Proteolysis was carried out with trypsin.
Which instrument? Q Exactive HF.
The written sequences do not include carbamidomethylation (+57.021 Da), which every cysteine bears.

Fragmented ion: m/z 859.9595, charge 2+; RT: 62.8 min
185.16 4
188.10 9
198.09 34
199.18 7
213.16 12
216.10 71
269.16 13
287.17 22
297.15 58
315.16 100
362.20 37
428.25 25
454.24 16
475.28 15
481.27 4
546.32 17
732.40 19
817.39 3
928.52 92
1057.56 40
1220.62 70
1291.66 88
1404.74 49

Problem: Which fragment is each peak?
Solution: 362.20 [y4], 475.28 [y5], 546.32 [y6], 732.40 [y7], 928.52 [y9], 1057.56 [y10], 1220.62 [y11], 1291.66 [y12], 1404.74 [y13], 216.10 [b2], 315.16 [b3], 428.25 [b4], 198.09 [b2-H2O], 297.15 [b3-H2O], 481.27 [b5-H2O], 188.10 [a2], 287.17 [a3], 185.16 [internal-VI-CO], 213.16 [internal-VI], 454.24 [internal-PVWA]

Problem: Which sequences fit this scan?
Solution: NTVIAYEPVWAIGTGK (0.99)

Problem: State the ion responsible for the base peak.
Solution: The ion b3 accounts for m/z 315.16: the first 3 residues (NTV), charge 1+.

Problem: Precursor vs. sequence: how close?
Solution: The calculated value is m/z 859.9592, and the resulting error is +0.3 ppm.

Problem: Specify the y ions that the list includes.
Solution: y4, y5, y6, y7, y9, y10, y11, y12 and y13.

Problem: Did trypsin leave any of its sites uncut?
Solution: No.